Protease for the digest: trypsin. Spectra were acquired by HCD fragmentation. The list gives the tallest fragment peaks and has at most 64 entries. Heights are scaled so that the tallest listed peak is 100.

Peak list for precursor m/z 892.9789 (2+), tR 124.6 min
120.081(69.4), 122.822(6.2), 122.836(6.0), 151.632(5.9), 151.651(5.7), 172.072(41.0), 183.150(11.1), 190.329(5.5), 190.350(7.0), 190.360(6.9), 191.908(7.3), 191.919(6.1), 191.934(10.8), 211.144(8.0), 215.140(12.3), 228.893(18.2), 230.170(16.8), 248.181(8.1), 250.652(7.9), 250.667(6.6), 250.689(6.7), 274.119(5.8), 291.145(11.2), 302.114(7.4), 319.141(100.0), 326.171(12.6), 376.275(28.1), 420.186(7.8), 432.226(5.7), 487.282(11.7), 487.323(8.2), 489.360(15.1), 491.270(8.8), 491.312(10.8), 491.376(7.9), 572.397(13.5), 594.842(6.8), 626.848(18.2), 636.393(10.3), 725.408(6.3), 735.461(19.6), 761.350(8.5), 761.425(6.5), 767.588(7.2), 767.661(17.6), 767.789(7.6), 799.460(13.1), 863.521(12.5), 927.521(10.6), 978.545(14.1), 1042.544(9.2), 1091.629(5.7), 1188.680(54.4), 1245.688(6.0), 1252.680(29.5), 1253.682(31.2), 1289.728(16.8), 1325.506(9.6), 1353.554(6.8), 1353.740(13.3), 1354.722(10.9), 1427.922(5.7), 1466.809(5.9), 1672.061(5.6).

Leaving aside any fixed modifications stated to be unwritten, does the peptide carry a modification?
Yes, it carries oxidation on M11 and a TMT 6/10/11-plex tag on K13.

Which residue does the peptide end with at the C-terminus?
K (lysine).

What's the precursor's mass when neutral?
1783.943 Da, obtained as 2 × (m/z − 1.00728).

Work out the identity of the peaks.
376.275 [y1], 489.360 [y2], 636.393 [y3], 799.460 [y4], 927.521 [y5], 1042.544 [y6], 1252.680 [y8], 626.848 [y8^2+], 1353.740 [y9], 1466.809 [y10], 172.072 [b2], 319.141 [b3], 432.226 [b4], 572.397 [y3-CH4SO], 735.461 [y4-CH4SO], 863.521 [y5-CH4SO], 978.545 [y6-CH4SO], 1091.629 [y7-CH4SO], 1188.680 [y8-CH4SO], 594.842 [y8-CH4SO^2+], 1289.728 [y9-CH4SO], 302.114 [b3-NH3], 725.408 [b7-H2O], 291.145 [a3], 183.150 [int. PL-CO], 211.144 [int. PL], 215.140 [int. IT], 326.171 [int. PLD], 120.081 [immonium F], 230.170 [whole tag], 1253.682 [y8 iso1]

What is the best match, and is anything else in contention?
NGFITPLDQYM(ox)LK(tmt) [99%]

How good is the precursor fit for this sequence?
Expected m/z 892.9764; deviation +2.9 ppm.